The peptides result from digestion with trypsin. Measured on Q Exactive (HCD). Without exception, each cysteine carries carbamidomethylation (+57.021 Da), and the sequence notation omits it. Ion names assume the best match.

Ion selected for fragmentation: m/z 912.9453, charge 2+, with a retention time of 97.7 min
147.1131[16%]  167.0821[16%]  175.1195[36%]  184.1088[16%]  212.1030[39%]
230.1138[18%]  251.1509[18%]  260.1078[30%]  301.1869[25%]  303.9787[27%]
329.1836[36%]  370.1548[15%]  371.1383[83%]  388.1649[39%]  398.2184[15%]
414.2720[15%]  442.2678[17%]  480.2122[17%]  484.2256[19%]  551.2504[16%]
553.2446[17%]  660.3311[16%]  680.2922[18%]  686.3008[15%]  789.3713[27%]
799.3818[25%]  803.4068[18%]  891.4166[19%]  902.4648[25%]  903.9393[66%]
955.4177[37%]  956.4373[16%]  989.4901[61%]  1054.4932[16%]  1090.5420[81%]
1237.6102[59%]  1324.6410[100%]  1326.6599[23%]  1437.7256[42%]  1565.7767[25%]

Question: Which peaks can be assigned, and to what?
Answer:
y11 1324.6410
b3-NH3 371.1383
y9 1090.5420
precursor-H2O^2 903.9393
y8 989.4901
y10 1237.6102
y12 1437.7256
b3 388.1649
int(QLS) 329.1836
y1 175.1195
b2 260.1078
y6 789.3713
y7 902.4648
y13 1565.7767
b4-NH3 484.2256
y5 660.3311
b3-H2O 370.1548

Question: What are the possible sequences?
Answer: QMQLSFTSLEQELDR, probability 99%

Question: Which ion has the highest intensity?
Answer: The peak at m/z 1324.6410 is y11: the last 11 residues (SFTSLEQELDR), charge 1+.

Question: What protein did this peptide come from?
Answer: Kinectin 1 (KTN1, A0AAA9SFW6), residues 1177 to 1191.

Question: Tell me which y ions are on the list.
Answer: y1, y5, y6, y7, y8, y9, y10, y11, y12 and y13.

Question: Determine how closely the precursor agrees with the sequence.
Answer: Against the calculated m/z of 912.9435, the error is +2.0 ppm.